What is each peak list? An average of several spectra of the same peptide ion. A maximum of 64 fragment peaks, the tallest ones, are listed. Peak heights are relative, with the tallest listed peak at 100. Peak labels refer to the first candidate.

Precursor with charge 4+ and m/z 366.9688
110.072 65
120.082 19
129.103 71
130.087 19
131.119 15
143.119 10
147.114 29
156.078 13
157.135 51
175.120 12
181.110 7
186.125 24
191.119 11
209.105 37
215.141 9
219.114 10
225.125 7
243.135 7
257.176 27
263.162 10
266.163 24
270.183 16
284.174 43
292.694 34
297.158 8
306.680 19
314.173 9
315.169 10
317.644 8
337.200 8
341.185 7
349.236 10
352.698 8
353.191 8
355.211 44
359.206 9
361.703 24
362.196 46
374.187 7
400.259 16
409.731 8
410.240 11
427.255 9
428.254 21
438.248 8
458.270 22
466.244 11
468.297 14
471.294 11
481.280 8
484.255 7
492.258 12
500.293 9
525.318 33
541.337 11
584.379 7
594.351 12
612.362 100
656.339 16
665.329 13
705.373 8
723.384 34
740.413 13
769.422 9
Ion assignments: 147.114 = y1 +K | 284.174 = y2 +H | 355.211 = y3 +A | 468.297 = y4 +L | 525.318 = y5 +G | 263.162 = y5(2+) | 740.413 = y7 +QS | 428.254 = b4 | 541.337 = b5 +L | 129.103 = y1-H2O | 130.087 = y1-NH3 | 266.163 = y2-H2O | 337.200 = y3-H2O | 723.384 = y7-NH3 | 361.703 = y7-H2O(2+) | 362.196 = y7-NH3(2+) | 410.240 = b4-H2O | 143.119 = a2 | 400.259 = a4 | 181.110 = AH-CO internal | 186.125 = GK internal | 209.105 = AH internal | 215.141 = EL-CO internal | 225.125 = EL-H2O internal | 243.135 = EL internal | 297.158 = GKE-H2O internal | 314.173 = ELA internal | 315.169 = GKE internal | 427.255 = ELAL internal | 110.072 = imm H
Sequence: LGKELALQSGLAHK [secure]
PTMs: none; Chemical formula: C65H113N19O19; Intensity explained: 55%; Bonds covered: 8 of 13; Residues the ladder does not order: L1-E4, A6-L7, Q8-S9

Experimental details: Taxon: Escherichia coli. Peptides were fragmented with HCD.